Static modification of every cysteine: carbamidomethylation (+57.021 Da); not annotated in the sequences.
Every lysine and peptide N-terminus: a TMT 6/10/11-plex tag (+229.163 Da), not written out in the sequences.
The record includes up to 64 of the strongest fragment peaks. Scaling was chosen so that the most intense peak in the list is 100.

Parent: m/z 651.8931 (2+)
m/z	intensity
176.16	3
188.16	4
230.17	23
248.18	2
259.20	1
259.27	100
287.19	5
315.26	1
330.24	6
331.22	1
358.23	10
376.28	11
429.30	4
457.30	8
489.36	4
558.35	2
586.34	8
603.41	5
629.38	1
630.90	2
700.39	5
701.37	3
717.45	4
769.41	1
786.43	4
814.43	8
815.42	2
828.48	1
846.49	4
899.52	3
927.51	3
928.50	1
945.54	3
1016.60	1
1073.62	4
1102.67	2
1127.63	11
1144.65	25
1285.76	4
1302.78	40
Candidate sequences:
1) GAVENNLK | 99%
PTMs: only the fixed ones | Chemical formula: C51[13C]8H101N13[15N]2O17 | Calculated monoisotopic mass: 1301.7709 Da | Precursor mass error: +0.6 ppm | Bonds covered: 7 of 7 | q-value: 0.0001 | Source protein: Probable spore germination lipoprotein YhcN (yhcN, P54598) | Location: 121-128 | Taxon: Bacillus subtilis | Order not shown by the fragments: none
Annotation: 230.17 is whole tag; 259.20 is a1; 287.19 is b1; 330.24 is a2; 358.23 is b2; 376.28 is y1; 429.30 is a3; 457.30 is b3; 489.36 is y2; 558.35 is a4; 586.34 is b4; 603.41 is y3; 700.39 is b5; 717.45 is y4; 786.43 is a6; 814.43 is b6; 828.48 is y5-H2O; 846.49 is y5; 899.52 is a7; 927.51 is b7; 1016.60 is y7; 1302.78 is parent

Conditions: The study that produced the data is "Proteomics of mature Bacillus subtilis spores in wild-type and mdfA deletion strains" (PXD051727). Organism: Bacillus subtilis PY79. The protease used was trypsin. Run on Orbitrap Fusion.